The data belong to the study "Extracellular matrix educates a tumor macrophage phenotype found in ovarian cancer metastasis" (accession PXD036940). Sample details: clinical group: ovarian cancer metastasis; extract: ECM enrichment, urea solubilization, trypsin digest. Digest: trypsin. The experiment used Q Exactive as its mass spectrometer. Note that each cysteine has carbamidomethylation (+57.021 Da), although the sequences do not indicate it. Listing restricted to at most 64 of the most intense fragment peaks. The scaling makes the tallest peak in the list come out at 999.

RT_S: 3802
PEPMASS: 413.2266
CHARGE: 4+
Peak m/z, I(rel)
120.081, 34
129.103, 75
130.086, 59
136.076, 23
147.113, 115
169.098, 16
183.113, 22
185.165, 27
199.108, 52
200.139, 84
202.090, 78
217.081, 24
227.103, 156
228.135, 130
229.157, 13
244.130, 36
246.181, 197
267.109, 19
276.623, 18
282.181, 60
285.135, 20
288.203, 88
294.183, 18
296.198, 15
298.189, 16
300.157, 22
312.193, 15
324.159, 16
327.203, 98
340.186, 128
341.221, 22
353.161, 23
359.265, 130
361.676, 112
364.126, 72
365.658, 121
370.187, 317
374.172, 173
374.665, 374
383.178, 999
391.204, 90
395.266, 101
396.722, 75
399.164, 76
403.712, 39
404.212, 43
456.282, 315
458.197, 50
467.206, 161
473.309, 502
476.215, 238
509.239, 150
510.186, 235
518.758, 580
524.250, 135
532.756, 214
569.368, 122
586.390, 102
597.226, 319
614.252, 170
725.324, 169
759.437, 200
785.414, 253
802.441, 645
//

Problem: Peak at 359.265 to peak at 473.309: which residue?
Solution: For a gap of 114.044, the match is asparagine (N), with residue mass 114.043.

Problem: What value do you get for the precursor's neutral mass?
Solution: 1648.877 Da, the result of (m/z minus 1.00728) times 4.

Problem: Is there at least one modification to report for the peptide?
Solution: Negative.

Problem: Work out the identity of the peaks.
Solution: 129.103 [y1-H2O+] | 130.086 [y1-NH3+] | 147.113 [y1+] | 217.081 [a2+] | 229.157 [y2-NH3+] | 246.181 [y2+] | 327.203 [int. NLV] | 340.186 [int. PEI] | 341.221 [int. ILN] | 359.265 [y3+] | 364.126 [b3-H2O+] | 456.282 [y4-NH3+] | 467.206 [b8-H2O++] | 473.309 [y4+] | 476.215 [b8++] | 532.756 [b9++] | 569.368 [y5-NH3+] | 586.390 [y5+] | 597.226 [b5+] | 725.324 [b6+]

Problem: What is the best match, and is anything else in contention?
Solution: DEHQSKPEILNLVK
Reliability: very high, 99%

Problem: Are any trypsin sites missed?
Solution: No, none.